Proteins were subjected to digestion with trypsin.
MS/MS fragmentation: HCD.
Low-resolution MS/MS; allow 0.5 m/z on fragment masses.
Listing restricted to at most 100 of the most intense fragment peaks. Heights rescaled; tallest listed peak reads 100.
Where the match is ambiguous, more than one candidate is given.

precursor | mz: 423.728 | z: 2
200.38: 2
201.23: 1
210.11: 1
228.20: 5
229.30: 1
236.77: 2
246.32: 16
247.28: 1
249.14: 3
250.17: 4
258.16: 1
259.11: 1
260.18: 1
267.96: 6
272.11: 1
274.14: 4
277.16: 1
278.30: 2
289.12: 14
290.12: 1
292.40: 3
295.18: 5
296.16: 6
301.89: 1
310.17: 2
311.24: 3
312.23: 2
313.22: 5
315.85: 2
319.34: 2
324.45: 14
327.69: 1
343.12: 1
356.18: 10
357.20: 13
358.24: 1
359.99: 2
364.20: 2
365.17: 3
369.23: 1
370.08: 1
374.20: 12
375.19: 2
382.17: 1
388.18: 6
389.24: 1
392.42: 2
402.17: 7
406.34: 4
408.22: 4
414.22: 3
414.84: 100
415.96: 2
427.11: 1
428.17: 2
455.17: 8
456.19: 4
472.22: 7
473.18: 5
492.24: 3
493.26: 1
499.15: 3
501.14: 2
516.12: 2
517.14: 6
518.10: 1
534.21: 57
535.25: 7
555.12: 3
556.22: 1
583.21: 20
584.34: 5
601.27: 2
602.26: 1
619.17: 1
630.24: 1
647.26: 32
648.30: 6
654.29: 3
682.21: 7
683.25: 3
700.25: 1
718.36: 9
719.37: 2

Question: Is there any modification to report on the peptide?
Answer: Yes, modified as follows: carbamidomethylation on C4.

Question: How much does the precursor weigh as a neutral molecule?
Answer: That works out to 845.441 Da: (m/z − 1.00728) × 2.

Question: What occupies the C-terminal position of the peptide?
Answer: Lysine (K).

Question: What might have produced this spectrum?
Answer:
- QALC[Carbamidomethyl]QVK (confidence 99%)

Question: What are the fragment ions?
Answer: 246.32 y2, 295.18 b3-18, 296.16 b3-17, 313.22 b3, 324.45 y5^2, 356.18 y3-18, 357.20 y3-17, 358.24 y3-17 M+1, 374.20 y3, 375.19 y3 M+1, 414.84 prec-18^2, 455.17 b4-18, 534.21 y4, 535.25 y4 M+1, 583.21 b5-18, 584.34 b5-18 M+1, 647.26 y5, 648.30 y5 M+1, 682.21 b6-18, 718.36 y6, 719.37 y6 M+1

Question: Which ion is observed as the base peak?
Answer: The ion prec-18^2 gives the peak at m/z 414.84; it corresponds to the whole peptide after loss of water.

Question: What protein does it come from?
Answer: Cystathionine gamma-synthase/O-acetylhomoserine (thiol)-lyase (metI, O31631), residues 360 to 366.

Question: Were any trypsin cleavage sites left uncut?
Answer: No.